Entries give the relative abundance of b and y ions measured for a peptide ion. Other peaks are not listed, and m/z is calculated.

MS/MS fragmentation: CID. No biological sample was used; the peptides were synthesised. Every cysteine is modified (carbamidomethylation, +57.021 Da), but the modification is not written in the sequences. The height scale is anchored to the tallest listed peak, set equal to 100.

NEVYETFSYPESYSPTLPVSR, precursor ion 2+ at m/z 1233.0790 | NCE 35
458.272, 19 "y4"
571.356, 2 "y5"
635.267, 1 "b5"
736.315, 2 "b6"
769.457, 24 "y7"
856.489, 24 "y8"
865.425, 4 "y15^2"
883.383, 4 "b7"
915.949, 1 "y16^2"
970.415, 4 "b8"
1019.552, 5 "y9"
1062.002, 2 "y18^2"
1106.584, 8 "y10"
1111.536, 1 "y19^2"
1133.479, 10 "b9"
1332.679, 100 "y12"
1359.574, 1 "b11"
1446.606, 1 "b12"
1495.743, 16 "y13"
1582.775, 16 "y14"
1609.669, 3 "b13"
1696.701, 6 "b14"
1729.843, 6 "y15"
1830.891, 4 "y16"
1894.802, 1 "b16"
1959.933, 2 "y17"

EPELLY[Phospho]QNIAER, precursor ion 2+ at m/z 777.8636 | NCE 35
304.162, 6 "y2"
375.199, 42 "y3"
488.283, 9 "y4"
543.753, 4 "y8^2"
582.313, 3 "b5"
600.295, 22 "y9^2"
602.326, 21 "y5"
664.816, 10 "y10^2"
713.342, 6 "y11^2"
730.384, 34 "y6"
825.343, 3 "b6"
953.402, 2 "b7"
973.414, 100 "y7"
1086.498, 34 "y8"
1180.529, 4 "b9"
1199.582, 5 "y9"
1251.566, 1 "b10"
1380.608, 2 "b11"

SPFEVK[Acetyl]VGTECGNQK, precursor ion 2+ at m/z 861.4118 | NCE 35
332.160, 2 "b3"
389.214, 3 "y3"
446.236, 5 "y4"
447.193, 2 "y8^2"
461.203, 10 "b4"
496.727, 1 "y9^2"
558.782, 2 "b10^2"
560.271, 14 "b5"
581.780, 3 "y10^2"
606.266, 18 "y5"
631.314, 3 "y11^2"
638.798, 1 "b11^2"
667.308, 2 "b12^2"
695.835, 4 "y12^2"
724.330, 2 "b13^2"
730.377, 30 "b6"
735.309, 10 "y6"
769.369, 9 "y13^2"
788.359, 16 "b14^2"
817.896, 6 "y14^2"
829.445, 91 "b7"
836.357, 16 "y7"
886.467, 5 "b8"
893.378, 100 "y8"
987.515, 4 "b9"
992.447, 43 "y9"
1116.557, 19 "b10"
1162.552, 34 "y10"
1261.620, 11 "y11"
1276.588, 5 "b11"
1333.609, 3 "b12"
1390.663, 5 "y12"
1447.652, 2 "b13"
1537.732, 2 "y13"
1575.711, 4 "b14"

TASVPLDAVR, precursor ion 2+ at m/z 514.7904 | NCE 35
173.092, 8 "b2"
260.124, 3 "b3"
335.698, 7 "y6^2"
345.224, 1 "y3"
359.193, 16 "b4"
385.232, 1 "y7^2"
428.748, 2 "y8^2"
670.388, 100 "y6"
769.457, 4 "y7"
856.489, 28 "y8"

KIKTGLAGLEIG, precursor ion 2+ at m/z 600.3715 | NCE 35
189.123, 4 "y2"
242.186, 5 "b2"
318.166, 2 "y3"
370.281, 5 "b3"
385.250, 2 "b8^2"
431.250, 1 "y4"
441.792, 7 "b9^2"
471.329, 3 "b4"
488.271, 5 "y5"
506.314, 70 "b10^2"
528.350, 2 "b5"
536.324, 2 "y11^2"
559.309, 4 "y6"
562.856, 100 "b11^2"
641.434, 16 "b6"
712.472, 15 "b7"
729.414, 1 "y8"
769.493, 5 "b8"
830.462, 5 "y9"
882.577, 22 "b9"
958.557, 12 "y10"
1011.620, 30 "b10"
1071.641, 12 "y11"